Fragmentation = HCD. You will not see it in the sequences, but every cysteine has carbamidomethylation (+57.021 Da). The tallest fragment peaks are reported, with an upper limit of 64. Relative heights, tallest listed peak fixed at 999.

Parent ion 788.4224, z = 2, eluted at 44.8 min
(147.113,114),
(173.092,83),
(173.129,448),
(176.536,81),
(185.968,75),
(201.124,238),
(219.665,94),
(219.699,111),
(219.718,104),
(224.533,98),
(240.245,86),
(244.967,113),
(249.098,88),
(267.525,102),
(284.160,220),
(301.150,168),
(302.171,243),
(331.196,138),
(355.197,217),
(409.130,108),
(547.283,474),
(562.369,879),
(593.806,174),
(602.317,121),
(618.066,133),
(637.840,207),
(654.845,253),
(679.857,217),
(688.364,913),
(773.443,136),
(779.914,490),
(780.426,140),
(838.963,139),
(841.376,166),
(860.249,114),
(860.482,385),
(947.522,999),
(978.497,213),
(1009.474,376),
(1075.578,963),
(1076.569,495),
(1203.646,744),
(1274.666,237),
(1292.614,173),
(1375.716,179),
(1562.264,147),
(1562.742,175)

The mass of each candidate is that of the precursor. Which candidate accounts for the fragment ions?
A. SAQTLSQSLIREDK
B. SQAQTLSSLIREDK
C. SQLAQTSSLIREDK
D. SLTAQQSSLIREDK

Best fit: D
Counting the matched b and y ions gives 5 for A, 5 for B, 5 for C and 14 for D.

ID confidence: high, 99%
Fragment assignments:
y1 147.11
int TA 173.09
a2 173.13
b2 201.12
b3-H2O 284.16
int TAQ 301.15
b3 302.17
b4-H2O 355.20
y4 547.28
y10-NH3^2 593.81
y10^2 602.32
y11^2 637.84
y12-NH3^2 679.86
y12^2 688.36
y6 773.44
p-NH3^2 779.91
y7 860.48
y8 947.52
y9 1075.58
y10 1203.65
y11 1274.67
y12 1375.72